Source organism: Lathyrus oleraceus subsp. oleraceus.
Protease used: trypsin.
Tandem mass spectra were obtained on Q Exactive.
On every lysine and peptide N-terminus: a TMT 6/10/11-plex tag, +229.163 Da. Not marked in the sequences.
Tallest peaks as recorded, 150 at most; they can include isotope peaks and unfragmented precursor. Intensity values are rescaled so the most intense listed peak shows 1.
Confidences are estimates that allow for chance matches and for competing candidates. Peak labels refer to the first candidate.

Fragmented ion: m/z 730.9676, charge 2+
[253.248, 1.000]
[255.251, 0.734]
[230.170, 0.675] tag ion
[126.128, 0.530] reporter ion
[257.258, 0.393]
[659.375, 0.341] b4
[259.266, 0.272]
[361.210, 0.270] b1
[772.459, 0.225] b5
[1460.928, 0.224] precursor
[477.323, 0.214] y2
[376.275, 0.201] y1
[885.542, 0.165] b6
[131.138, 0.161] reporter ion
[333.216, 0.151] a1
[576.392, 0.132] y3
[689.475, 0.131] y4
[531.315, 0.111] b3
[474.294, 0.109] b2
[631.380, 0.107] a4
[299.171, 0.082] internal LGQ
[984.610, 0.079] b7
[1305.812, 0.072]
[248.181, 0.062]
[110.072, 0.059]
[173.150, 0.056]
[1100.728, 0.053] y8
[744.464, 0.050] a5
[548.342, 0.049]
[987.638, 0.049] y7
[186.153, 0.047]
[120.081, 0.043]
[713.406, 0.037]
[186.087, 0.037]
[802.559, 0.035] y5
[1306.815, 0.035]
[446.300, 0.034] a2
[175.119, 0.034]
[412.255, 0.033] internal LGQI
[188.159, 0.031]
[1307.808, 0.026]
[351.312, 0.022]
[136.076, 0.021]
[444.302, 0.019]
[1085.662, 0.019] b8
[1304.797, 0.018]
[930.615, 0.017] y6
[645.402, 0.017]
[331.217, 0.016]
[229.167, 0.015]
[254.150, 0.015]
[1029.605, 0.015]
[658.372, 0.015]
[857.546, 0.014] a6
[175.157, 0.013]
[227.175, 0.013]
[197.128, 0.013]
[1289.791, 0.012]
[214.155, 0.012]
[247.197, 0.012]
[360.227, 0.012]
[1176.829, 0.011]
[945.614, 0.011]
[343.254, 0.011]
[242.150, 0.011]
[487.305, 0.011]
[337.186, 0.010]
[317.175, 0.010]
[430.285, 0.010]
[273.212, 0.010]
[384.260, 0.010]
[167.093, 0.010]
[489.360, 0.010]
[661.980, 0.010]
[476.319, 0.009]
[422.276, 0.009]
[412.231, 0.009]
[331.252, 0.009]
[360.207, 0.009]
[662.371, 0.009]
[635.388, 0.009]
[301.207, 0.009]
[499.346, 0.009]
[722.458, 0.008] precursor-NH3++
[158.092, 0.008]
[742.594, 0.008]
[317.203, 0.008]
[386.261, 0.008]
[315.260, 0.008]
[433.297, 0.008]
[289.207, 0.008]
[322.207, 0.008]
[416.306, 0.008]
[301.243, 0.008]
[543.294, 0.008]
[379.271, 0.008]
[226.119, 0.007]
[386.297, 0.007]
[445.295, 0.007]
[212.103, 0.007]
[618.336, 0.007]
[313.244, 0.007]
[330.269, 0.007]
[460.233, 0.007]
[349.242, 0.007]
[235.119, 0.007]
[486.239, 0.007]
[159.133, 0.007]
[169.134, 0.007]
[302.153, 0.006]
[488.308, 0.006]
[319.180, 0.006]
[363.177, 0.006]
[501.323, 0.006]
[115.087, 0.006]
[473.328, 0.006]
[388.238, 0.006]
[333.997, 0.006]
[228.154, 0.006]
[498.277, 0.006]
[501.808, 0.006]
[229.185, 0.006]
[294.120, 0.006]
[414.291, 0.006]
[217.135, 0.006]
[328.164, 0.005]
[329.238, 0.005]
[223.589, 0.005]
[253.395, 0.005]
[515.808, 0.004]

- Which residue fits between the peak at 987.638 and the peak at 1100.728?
  The spacing comes out at 113.090. That corresponds to leucine or isoleucine (L/I), residue mass 113.084.

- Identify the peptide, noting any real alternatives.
  * MLGQILVTK (0.99)

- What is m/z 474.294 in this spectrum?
  m/z: 474.294 | Ion: b2 | Description: the first 2 residues (ML), charge 1+

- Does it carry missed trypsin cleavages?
  No.

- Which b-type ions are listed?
  b1, b2, b3, b4, b5, b6, b7 and b8.

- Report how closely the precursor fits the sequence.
  Calculated m/z: 730.9674; error: +0.3 ppm.